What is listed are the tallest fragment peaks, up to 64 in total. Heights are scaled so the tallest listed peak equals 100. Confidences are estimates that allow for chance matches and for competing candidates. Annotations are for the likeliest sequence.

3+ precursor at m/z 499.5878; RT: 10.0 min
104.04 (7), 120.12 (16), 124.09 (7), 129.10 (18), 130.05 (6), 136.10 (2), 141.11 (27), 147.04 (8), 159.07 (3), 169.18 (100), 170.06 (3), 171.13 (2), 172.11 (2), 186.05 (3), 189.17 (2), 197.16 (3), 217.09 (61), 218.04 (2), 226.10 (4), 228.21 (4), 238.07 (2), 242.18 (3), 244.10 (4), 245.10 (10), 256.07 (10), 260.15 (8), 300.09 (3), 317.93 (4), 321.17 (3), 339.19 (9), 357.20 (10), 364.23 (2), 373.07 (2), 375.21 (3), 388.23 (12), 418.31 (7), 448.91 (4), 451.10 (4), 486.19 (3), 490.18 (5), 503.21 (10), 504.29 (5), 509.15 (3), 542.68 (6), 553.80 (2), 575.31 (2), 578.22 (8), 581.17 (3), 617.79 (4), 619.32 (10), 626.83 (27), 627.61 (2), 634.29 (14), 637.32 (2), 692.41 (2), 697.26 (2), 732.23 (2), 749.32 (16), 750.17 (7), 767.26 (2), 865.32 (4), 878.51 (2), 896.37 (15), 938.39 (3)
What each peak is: {"147.04": "y1 +K", "260.15": "y2 +L", "388.23": "y3 +K", "503.21": "y4 +D", "634.29": "y5 +M", "749.32": "y6 +D", "896.37": "y7 +F", "448.91": "y7^2", "542.68": "y9^2 +ST", "578.22": "y10^2 +A", "626.83": "y11^2 +P", "245.10": "b2 +IM", "619.32": "b11^2", "129.10": "y1-H2O", "486.19": "y4-NH3", "617.79": "y11-H2O^2", "217.09": "a2", "104.04": "immonium M", "120.12": "immonium F", "504.29": "y4 M+1", "750.17": "y6 M+1"}
Best match: IMPASTFDMDKLK
Certainty: 0.99
Could also be: none in contention
Mods: none; Monoisotopic mass: 1495.7415 Da; Mass error: +0.1 ppm; Intensity explained: 50%; Bond coverage: 10 of 12; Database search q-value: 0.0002; Precursor neutral mass: 1495.742 Da; Residues the ladder does not order: I1-M2, S5-T6

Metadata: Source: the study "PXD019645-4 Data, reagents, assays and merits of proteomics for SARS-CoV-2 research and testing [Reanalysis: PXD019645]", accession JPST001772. Digestion of the proteins employed trypsin. Spectrometer: Orbitrap Fusion Lumos. Fragment masses are of low resolution, good to about 0.5 m/z.